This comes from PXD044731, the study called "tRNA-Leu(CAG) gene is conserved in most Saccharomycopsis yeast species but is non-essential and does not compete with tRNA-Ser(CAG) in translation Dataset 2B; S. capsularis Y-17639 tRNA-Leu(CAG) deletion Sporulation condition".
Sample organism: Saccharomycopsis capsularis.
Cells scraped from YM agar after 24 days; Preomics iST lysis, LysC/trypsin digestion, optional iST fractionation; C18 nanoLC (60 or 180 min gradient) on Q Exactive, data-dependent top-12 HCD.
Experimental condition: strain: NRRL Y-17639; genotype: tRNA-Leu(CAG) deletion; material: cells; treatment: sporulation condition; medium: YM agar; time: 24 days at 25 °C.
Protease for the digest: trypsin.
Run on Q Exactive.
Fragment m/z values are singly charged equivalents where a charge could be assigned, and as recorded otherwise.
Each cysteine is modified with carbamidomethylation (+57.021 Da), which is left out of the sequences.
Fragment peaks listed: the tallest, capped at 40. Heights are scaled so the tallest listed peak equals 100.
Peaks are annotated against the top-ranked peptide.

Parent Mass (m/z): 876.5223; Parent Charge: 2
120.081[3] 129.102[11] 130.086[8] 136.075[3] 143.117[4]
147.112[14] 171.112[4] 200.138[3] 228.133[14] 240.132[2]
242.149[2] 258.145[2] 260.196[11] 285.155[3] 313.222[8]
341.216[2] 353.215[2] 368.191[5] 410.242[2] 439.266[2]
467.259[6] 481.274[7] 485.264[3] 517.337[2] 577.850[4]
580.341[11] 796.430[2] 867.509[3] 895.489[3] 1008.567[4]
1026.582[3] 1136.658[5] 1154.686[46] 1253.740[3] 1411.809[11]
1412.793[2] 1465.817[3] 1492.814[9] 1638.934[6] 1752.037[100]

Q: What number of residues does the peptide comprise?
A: Its length is 18 residues.

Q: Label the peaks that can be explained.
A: y1 +K = 147.112; y2 +I = 260.196; y5 +TGV = 517.337; y11 = 1154.686; y11++ = 577.850; y12 +V = 1253.740; y14 +GT = 1411.809; y17 +GGI = 1638.934; b2 +IG = 171.112; b3 +G = 228.133; b4 +I = 341.216; y1-H2O = 129.102; y1-NH3 = 130.086; y11-H2O = 1136.658; b6-H2O = 481.274; b7-H2O = 580.341; a2 = 143.117; a3 = 200.138; a4 = 313.222; prec-H2O++ = 867.509; prec = 1752.037; internal GTV-H2O = 240.132; internal GTV = 258.145; internal GGIG = 285.155; internal VPVG = 353.215

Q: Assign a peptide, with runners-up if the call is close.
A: IGGIGTVPVGRVETGVIK 99%

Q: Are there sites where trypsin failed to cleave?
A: Cleavage was missed after R11, for a total of 1.

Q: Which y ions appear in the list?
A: y1, y2, y5, y11, y12, y14 and y17.

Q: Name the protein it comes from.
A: Translation elongation factor 1-alpha (A9QGY8), residues 155 to 172; it is shared, with other genes numbering 1.